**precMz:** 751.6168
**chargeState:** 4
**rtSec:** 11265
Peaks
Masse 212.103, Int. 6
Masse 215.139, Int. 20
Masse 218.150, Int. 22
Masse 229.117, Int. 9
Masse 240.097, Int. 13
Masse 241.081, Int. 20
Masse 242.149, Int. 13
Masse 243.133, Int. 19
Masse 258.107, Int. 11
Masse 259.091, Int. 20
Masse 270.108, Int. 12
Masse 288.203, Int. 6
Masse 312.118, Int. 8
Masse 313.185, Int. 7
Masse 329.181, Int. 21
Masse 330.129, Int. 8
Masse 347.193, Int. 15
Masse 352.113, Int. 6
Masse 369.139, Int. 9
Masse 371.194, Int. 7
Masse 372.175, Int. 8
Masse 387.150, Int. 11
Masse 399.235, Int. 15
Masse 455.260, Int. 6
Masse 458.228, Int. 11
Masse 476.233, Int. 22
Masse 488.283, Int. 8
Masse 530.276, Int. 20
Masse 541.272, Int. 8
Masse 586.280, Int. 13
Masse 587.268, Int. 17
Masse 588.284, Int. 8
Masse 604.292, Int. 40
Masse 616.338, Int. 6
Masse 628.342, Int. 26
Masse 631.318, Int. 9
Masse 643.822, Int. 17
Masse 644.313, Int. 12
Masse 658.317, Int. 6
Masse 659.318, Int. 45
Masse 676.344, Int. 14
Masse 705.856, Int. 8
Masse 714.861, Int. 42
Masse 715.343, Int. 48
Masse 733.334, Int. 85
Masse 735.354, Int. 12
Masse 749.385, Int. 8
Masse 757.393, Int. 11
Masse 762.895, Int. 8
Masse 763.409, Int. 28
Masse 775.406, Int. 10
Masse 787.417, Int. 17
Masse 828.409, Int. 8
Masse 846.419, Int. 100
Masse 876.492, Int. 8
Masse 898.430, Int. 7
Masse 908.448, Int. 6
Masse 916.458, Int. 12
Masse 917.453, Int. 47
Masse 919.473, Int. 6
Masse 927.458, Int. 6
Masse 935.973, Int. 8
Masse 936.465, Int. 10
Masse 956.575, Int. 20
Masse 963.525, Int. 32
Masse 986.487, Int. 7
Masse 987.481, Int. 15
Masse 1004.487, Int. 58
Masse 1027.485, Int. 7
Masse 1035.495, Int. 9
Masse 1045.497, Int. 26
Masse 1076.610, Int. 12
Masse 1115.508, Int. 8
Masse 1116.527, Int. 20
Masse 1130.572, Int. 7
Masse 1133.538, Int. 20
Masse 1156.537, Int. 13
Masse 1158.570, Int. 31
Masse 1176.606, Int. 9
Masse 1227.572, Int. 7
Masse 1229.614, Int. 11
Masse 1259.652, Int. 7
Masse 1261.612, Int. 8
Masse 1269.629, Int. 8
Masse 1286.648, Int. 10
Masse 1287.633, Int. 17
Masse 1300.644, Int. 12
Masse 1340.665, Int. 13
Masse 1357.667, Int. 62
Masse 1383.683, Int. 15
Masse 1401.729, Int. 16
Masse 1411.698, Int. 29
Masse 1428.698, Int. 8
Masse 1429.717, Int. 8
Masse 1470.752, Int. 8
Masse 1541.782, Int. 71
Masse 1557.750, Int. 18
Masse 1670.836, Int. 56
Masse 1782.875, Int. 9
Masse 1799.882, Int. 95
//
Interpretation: RLEMEKEELQAALEEAESALEQEEAK
Match probability: 99%
PTMs: none
Molecular formula: C125H207N33O50S
Backbone bonds with an ion: 22 of 25
Precursor neutral mass: 3002.438 Da
Ions assigned: internal LE-CO at 215.139, y2 at 218.150, internal EQ-H2O at 240.097, internal EE-H2O at 241.081, internal LQ at 242.149, internal LE at 243.133, internal EQ at 258.107, internal EE at 259.091, internal EEA-H2O at 312.118, internal LQA at 313.185, y3-H2O at 329.181, internal EEA at 330.129, y3 at 347.193, internal EQE-H2O at 369.139, internal ELQ at 371.194, internal EEL at 372.175, internal EQE at 387.150, b3 at 399.235, y4-H2O at 458.228, y4 at 476.233, b4 at 530.276, y5-H2O at 586.280, y5-NH3 at 587.268, y5 at 604.292, a5 at 631.318, b10²⁺ at 643.822, b5 at 659.318, b12-H2O²⁺ at 705.856, b12²⁺ at 714.861, y6 at 733.334, b13-NH3²⁺ at 762.895, b6 at 787.417, y7-H2O at 828.409, y7 at 846.419, b7 at 916.458, y8 at 917.453, b16-NH3²⁺ at 927.458, b16²⁺ at 935.973, y9-H2O at 986.487, y9 at 1004.487, b8-H2O at 1027.485, b18-NH3²⁺ at 1035.495, b8 at 1045.497, y10-H2O at 1115.508, y10 at 1133.538, b9 at 1158.570, b10-NH3 at 1269.629, b10 at 1286.648, b11-NH3 at 1340.665, b11 at 1357.667, b12-NH3 at 1411.698, b12 at 1428.698, b13 at 1541.782, b14 at 1670.836, b15-NH3 at 1782.875, b15 at 1799.882

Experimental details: Sample species: Schistosoma mansoni. Conditions of this sample: material: male head; time: adult, 45 days after mouse infection; sex: male. Protease used: trypsin.